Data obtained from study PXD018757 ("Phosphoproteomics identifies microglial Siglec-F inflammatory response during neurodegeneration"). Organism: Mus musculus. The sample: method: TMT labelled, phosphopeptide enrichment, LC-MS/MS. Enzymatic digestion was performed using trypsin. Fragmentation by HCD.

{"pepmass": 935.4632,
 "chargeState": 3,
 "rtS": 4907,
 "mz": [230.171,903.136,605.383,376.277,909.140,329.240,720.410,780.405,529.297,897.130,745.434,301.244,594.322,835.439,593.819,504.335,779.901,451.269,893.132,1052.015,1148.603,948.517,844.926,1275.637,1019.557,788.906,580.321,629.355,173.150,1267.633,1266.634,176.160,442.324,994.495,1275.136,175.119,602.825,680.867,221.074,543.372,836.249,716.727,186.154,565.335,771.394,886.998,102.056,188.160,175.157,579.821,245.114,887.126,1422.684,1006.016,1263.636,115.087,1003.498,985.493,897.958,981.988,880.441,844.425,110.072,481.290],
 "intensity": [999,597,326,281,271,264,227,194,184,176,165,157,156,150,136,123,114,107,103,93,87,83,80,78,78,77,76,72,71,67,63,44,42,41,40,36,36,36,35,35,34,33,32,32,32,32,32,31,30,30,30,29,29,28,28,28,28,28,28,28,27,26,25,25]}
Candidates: {"(+229.16)-VITSDRSS(+79.97)EVGTDEALDDTQK(+229.16)": "70%", "(+229.16)-VITSDRS(+79.97)SEVGTDEALDDTQK(+229.16)": "25%", "(+229.16)-VITSDRSSEVGT(+79.97)DEALDDTQK(+229.16)": "5%"}
Source protein: STE20-like serine/threonine-protein kinase (Slk, O54988) | Position in protein: 536-556 | Taxon: Mus musculus
Assigned peaks (top candidate):
cleaved tag	230.171
y(3)	605.383
y(1)	376.277
b(1)	329.240
y(4)	720.410
b(13)-H3PO4(2+) M+1	780.405
b(8)-H3PO4(2+)	529.297
b(5)	745.434
a(1)	301.244
b(9)-H3PO4(2+) M+1	594.322
y(5)	835.439
b(9)-H3PO4(2+)	593.819
y(2)	504.335
b(13)-H3PO4(2+)	779.901
b(6)(2+)	451.269
y(8)	1148.603
y(6)	948.517
y(7)	1019.557
b(2)	442.324
b(3)	543.372
Imm-E	102.056
b(11)-H2O	1422.684
y(9)	1263.636
b(14)-H3PO4(2+)	844.425